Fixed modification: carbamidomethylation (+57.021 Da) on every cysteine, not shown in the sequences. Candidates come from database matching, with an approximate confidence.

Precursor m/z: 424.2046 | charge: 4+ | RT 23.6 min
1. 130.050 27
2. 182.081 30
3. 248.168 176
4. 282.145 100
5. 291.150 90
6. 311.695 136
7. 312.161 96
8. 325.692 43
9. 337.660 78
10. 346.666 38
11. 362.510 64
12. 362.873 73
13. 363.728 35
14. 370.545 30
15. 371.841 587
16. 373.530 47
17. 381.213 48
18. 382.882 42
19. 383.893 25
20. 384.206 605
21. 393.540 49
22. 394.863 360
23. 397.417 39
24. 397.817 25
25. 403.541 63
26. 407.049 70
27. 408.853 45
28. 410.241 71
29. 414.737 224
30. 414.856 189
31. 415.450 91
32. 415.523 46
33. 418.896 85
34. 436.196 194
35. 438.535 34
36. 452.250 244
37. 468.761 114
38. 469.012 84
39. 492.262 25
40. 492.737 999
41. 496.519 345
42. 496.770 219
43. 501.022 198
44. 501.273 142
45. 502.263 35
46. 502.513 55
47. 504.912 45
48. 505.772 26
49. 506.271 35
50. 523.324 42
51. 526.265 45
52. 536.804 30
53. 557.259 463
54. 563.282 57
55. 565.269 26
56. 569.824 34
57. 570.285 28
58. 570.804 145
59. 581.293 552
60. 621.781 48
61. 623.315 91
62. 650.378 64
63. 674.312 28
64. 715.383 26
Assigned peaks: y1 at 182.081; y3 at 381.213; y4 at 452.250; y5 at 581.293; y5^2 at 291.150; b7^2 at 436.196; b8^2 at 492.737; b9^2 at 557.259; b9^3 at 371.841; b10^2 at 621.781; b10^3 at 414.856; b11^3 at 438.535; b13^3 at 504.912; y5-18 at 563.282; y5-18^2 at 282.145; y6-18^2 at 346.666; prec^3 at 565.269
Best match: CRRPDADLEEAKAY
Match probability: 0.99
Formula: C70H112N22O25S
Calculated monoisotopic mass: 1692.7890 Da
Precursor error: +0.2 ppm
Intensity explained: 46%
Bonds covered: 6 of 13
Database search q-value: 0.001
Order not fixed by the main ion series: C1-D7, K12-A13

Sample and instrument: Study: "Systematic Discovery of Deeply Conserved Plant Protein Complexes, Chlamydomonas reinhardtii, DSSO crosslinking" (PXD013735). The biological material was derived from Chlamydomonas reinhardtii. Sample conditions: run type: fraction series; strain: UTEX 90; material: whole-cell native extract; treatment: DSSO crosslinking (0.5 mM, 1 hour); extract: size exclusion chromatography fraction of native extract; fraction: SEC fraction 14. Cleaved with chymotrypsin. The spectra come from Orbitrap Fusion Lumos, and fragmentation was by CID.